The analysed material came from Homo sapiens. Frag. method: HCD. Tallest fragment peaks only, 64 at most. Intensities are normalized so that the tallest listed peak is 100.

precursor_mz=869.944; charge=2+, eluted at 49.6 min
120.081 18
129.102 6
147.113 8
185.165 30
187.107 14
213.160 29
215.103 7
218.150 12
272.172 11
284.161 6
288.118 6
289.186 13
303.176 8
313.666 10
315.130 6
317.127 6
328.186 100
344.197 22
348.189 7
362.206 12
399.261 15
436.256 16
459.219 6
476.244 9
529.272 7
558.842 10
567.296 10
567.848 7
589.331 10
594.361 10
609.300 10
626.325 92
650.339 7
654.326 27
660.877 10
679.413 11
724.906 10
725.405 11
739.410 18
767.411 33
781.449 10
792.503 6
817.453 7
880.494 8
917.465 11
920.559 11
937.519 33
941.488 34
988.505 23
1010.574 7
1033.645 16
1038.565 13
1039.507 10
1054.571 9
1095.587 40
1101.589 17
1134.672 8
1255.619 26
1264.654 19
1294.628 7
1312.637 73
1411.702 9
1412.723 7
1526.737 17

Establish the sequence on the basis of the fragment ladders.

Charge 2+ and m/z 869.944 put the neutral mass of the precursor at 1737.873 Da.

Starting from water plus a proton (19.018), the y series reads from the C-terminus:
y1 147.113: +128.095 = K
y2 218.150: +71.037 = A
y3 289.186: +71.036 = A
y4 436.256: +147.070 = F
y5 567.296: +131.040 = M
y6 654.326: +87.030 = S
y7 767.411: +113.085 = L/I
y8 880.494: +113.083 = L/I
y9 937.519: +57.025 = G
y10 1038.565: +101.046 = T
y11 1095.587: +57.022 = G
y12 1255.619: +160.032 = C(+57.02)
y13 1312.637: +57.018 = G
y14 1411.702: +99.065 = V
y15 1526.737: +115.035 = D
Spacing between the final y ion and MH+: 212.14 = a gap (could be L/I + V, in either order)

The b-ion series, read from the N-terminus, with a start of 1.007 (one proton):
b2 213.160: +212.153 = a gap (could be L/I + V, in either order)
b3 328.186: +115.026 = D

Partial sequence: <gap 212.153>DVGC[+57.0215]GTGLLSMFAAK. I and L are not distinguished.

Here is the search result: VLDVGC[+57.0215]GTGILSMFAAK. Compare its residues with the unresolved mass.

Gap 212.153 -> VL (212.152)
The whole peptide comes to 1737.879 Da, against 1737.873 measured.

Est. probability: 0.99
Marked peaks:
b3	328.19
y13	1312.64
y11	1095.59
y7	767.41
y9	937.52
a2	185.17
b2	213.16
y6	654.33
y12	1255.62
Imm-F	120.08
y15	1526.74
y4	436.26
internal-DV-CO	187.11
y10	1038.57
y3	289.19
y2	218.15
y5	567.30
y14	1411.70
y8	880.49
y1	147.11
y13-H2O	1294.63
internal-DV	215.10
internal-VGC[+57.0215]	317.13
y1-H2O	129.10